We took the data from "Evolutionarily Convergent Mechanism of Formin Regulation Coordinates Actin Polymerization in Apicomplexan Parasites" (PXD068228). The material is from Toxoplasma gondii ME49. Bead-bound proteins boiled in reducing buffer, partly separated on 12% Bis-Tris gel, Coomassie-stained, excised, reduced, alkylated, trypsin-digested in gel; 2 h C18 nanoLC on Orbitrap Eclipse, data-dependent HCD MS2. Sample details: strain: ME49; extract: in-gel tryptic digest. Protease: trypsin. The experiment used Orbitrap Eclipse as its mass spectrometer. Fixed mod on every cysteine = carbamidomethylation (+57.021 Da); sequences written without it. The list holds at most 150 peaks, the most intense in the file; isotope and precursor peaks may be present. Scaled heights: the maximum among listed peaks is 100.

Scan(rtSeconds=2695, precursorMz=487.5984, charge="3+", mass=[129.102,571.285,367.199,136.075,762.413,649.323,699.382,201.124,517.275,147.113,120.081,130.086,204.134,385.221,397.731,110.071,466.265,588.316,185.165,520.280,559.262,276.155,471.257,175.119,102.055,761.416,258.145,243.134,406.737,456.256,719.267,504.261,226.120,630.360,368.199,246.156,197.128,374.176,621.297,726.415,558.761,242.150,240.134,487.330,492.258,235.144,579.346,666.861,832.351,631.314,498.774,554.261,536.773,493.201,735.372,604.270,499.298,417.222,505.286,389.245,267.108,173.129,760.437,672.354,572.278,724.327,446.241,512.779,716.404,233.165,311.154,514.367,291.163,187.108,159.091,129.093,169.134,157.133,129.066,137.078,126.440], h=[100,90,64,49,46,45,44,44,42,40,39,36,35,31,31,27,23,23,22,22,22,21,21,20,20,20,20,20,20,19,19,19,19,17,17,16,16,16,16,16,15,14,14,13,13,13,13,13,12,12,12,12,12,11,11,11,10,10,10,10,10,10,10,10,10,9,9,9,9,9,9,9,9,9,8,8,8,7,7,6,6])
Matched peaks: y1 (147.113), y2 (276.155), y3 (389.245), y4 (520.280), y5 (649.323), y6 (762.413), b3 (385.221), b4 (456.256), b5 (571.285), b6 (699.382), b7++ (406.737), b8++ (471.257), b9++ (536.773), y1-H2O (129.102), y1-NH3 (130.086), y2-H2O (258.145), y5-H2O (631.314), b5-NH3 (554.261), b7-H2O++ (397.731), internal LEM (374.176), imm E (102.055)
Shortlist:
1) RIDADKLEMLEK - 0.99
PTMs: none
Elemental formula: C62H109N17O21S
Error: +2.0 ppm
From protein: DEAD/DEAH box RNA helicase family protein (TGME49_219200, S8EN05)
Measured neutral mass: 1459.773 Da
Residues whose order the peaks leave open: R1-D3